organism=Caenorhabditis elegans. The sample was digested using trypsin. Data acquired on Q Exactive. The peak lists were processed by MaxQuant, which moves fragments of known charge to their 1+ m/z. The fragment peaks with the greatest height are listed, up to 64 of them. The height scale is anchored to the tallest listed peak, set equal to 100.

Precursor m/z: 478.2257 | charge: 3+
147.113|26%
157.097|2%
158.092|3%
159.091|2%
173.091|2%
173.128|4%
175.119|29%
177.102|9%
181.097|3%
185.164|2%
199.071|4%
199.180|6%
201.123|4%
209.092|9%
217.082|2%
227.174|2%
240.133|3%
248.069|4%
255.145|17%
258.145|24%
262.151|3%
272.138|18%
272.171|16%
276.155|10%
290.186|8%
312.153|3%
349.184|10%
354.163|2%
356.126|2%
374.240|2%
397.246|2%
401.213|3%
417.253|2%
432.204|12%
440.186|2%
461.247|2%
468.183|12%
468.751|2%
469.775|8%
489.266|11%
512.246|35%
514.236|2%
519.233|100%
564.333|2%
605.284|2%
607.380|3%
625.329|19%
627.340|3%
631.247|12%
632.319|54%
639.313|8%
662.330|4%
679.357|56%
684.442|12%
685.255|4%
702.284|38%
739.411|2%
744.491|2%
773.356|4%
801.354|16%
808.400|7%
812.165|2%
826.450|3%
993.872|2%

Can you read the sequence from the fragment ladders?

For the precursor at m/z 478.2257 in charge state 3+, the neutral mass is 1431.655 Da.

y series read C-terminus first; origin at water plus a proton (19.018):
y1 175.119: +156.101 = R
y2 272.171: +97.052 = P
y3 432.204: +160.033 = C(+57.02)
y4 519.233: +87.029 = S
y5 632.319: +113.086 = L/I
How far from the last y ion to MH+? 800.34 = a stretch that the mass alone does not identify

The b ladder begins at 1.007 (a proton) and is read from the N-terminus:
b? 468.183: +467.176 = a stretch that the mass alone does not identify
b? 631.247: +163.064 = Y
b? 702.284: +71.037 = A
b? 801.354: +99.070 = V

So far the sequence reads <467.176>YAVLSC(cam)PR, with masses in place of the unread parts. Each L may be isoleucine.

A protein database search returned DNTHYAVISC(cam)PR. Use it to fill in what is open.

467.176: DNTH, 467.176 by calculation
Total: 1431.656 Da calculated, 1431.655 Da from the precursor.

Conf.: 0.98
Labelled peaks: 158.092 y1-NH3, 173.128 IS-CO internal, 175.119 y1, 201.123 IS internal, 248.069 SC(cam) internal, 255.145 y2-NH3, 272.171 y2, 432.204 y3, 440.186 a4, 468.183 b4, 519.233 y4, 631.247 b5, 632.319 y5, 685.255 b6-NH3, 702.284 b6, 773.356 a7, 801.354 b7